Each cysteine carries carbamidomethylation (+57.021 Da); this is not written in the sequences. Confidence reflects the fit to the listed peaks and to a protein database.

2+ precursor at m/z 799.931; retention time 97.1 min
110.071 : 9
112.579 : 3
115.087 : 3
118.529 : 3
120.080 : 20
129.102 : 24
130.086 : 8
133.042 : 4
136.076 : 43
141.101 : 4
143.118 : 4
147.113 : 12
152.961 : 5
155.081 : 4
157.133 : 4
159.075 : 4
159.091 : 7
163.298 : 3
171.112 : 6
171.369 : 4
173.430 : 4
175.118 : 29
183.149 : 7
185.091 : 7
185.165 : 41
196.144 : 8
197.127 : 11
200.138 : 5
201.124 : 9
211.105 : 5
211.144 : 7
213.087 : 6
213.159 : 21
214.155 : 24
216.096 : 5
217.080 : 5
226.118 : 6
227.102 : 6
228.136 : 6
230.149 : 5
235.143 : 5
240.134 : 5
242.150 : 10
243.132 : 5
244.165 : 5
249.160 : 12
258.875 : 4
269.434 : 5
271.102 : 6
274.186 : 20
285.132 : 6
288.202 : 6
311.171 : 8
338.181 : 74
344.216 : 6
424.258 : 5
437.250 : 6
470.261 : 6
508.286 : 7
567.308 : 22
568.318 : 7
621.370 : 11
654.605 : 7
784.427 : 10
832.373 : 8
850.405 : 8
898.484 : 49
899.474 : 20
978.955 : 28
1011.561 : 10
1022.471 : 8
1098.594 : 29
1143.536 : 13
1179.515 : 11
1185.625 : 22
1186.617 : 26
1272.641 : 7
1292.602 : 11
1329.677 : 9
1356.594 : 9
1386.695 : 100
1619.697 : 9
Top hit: VLGGSSSINYLAYVR (very high, 99%)
Modified residues: none
Formula: C72H115N19O22
Monoisotopic mass: 1597.8464 Da
Intensity explained: 42%
Bonds covered: 13 of 14
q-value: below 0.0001
Measured neutral mass: 1597.847 Da
Order not fixed by the main ion series: V1-L2
Peak labels: 136.076 (imm. Y), 143.118 (int. LG-28), 171.112 (int. LG), 175.118 (y1), 185.165 (a2), 201.124 (int. SI), 213.159 (b2), 274.186 (y2), 437.250 (y3), 508.286 (y4), 621.370 (y5), 784.427 (y6), 898.484 (y7), 1011.561 (y8), 1098.594 (y9), 1185.625 (y10), 1272.641 (y11), 1329.677 (y12), 1386.695 (y13)

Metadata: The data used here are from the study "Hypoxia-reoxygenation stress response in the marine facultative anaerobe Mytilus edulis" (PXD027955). Biological source: Mytilus edulis. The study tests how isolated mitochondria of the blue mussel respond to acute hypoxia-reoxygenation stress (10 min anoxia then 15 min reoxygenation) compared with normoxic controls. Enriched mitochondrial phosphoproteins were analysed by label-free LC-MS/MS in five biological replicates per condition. Sample conditions: material: digestive gland mitochondria; extract: phosphoprotein enrichment; treatment: hypoxia-reoxygenation (10 min anoxia, 15 min reoxygenation). Proteins were cut into peptides with trypsin. The instrument was Q Exactive.